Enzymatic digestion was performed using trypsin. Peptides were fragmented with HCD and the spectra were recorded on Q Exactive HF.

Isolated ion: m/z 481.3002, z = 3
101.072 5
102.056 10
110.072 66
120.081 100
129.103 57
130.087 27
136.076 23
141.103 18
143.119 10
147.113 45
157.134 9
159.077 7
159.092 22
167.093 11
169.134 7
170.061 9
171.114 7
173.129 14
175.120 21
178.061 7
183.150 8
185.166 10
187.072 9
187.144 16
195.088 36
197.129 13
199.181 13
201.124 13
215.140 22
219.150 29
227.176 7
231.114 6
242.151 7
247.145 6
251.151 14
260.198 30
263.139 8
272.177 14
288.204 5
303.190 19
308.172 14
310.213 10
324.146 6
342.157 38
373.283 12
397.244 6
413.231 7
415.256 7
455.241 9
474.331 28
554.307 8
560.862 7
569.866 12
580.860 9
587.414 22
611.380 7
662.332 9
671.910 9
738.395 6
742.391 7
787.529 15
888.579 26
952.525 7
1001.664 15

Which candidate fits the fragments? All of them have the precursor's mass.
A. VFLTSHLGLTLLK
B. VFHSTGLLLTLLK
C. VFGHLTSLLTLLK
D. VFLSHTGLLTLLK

Best fit: C
Per candidate, the matched b and y ions number 8 for A, 9 for B, 14 for C and 9 for D.

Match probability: 99%
Fragment matches: immonium H at 110.07 | immonium F at 120.08 | y1-H2O at 129.10 | y1-NH3 at 130.09 | y1 at 147.11 | internal-GH-CO at 167.09 | internal-SL-CO at 173.13 | y3++ at 187.14 | internal-GH at 195.09 | internal-LT-H2O at 197.13 | internal-LL-CO at 199.18 | internal-SL at 201.12 | internal-LT at 215.14 | a2 at 219.15 | internal-LL at 227.18 | b2 at 247.15 | internal-HL at 251.15 | y2 at 260.20 | internal-GHL at 308.17 | internal-FGH at 342.16 | y3 at 373.28 | internal-LTSL at 415.26 | internal-FGHL at 455.24 | y4 at 474.33 | b5 at 554.31 | y10-H2O++ at 560.86 | y10++ at 569.87 | y5 at 587.41 | y12++ at 671.91 | b7 at 742.39 | y7 at 787.53 | y8 at 888.58 | y9 at 1001.66